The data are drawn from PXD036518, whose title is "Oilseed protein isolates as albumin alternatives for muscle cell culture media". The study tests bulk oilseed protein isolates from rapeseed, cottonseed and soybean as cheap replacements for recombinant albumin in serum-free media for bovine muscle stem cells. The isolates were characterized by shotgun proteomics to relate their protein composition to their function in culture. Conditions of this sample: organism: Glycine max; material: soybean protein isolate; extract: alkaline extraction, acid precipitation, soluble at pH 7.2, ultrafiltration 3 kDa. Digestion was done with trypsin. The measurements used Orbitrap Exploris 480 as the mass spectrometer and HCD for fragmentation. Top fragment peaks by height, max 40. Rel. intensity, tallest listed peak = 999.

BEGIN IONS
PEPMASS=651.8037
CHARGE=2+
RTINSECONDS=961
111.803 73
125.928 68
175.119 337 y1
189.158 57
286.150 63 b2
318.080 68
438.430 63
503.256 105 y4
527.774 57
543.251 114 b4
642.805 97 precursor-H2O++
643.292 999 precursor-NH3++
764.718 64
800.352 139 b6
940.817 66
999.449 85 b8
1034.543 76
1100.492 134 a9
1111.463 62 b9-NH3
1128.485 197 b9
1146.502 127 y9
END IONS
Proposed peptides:
* REQEQEQAER | 0.99
Formula: C50H83N19O22
Calculated mass: 1301.5960 Da
Precursor mass error: -2.4 ppm
Share of listed intensity explained: 81%
Bond coverage: 6 of 9
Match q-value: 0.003
Taxon: Glycine max
Order taken from the database: Q3-E4, Q5-E6, Q7-A8